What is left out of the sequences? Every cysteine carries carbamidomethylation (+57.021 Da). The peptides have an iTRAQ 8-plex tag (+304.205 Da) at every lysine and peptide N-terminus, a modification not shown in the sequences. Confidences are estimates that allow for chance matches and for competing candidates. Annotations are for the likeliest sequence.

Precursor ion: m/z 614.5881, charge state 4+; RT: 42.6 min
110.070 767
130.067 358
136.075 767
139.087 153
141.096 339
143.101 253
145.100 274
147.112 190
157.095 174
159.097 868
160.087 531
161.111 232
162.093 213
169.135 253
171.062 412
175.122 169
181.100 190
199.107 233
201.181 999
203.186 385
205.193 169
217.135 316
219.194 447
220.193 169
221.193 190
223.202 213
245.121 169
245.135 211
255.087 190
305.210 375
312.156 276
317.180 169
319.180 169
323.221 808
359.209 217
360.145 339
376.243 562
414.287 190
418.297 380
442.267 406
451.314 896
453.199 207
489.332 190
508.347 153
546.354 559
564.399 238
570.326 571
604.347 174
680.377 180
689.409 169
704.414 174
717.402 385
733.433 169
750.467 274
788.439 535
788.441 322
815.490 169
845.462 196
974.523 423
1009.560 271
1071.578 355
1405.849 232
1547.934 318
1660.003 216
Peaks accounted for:
- y1 +K, 451.314
- y2 +I, 564.399
- y4 +DA, 750.467
- b1 +H, 442.267
- b2 +Q, 570.326
- b3 +F, 717.402
- b3++, 359.209
- b4 +A, 788.439
- b5 +W, 974.523
- b6 +P, 1071.578
- y4-NH3, 733.433
- a3, 689.409
- internal PVD, 312.156
- imm. H, 110.070
- imm. Y, 136.075
ID: HQFAWPFYQPVDAIK (almost certain)
Modified residues: only the fixed ones; Mass error: -3.1 ppm; Explained intensity: 31%; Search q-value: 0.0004; Observed mass: 2454.323 Da; Stretches of unproven order: F7-V11, D12-A13

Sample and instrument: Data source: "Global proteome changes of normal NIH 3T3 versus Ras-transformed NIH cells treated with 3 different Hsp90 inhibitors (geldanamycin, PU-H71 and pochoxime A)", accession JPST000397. The material is from Mus musculus. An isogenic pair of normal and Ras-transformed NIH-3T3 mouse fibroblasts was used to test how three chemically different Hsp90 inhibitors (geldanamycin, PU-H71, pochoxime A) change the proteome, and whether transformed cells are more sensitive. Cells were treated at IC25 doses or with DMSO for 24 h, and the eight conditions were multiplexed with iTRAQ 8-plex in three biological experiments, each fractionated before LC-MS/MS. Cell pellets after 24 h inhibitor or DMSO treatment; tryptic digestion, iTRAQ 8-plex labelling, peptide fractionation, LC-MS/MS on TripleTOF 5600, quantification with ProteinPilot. The sample: material: cultured fibroblast cells; time: 24 h treatment; medium: DMEM with 10% fetal bovine serum; mixed in run: normal NIH-3T3 and Ras-transformed NIH-3T3 cells treated with vehicle (DMSO), geldanamycin, PU-H71 or pochoxime A. Cleavage enzyme: trypsin. Measurements were performed with TripleTOF 5600 as the instrument.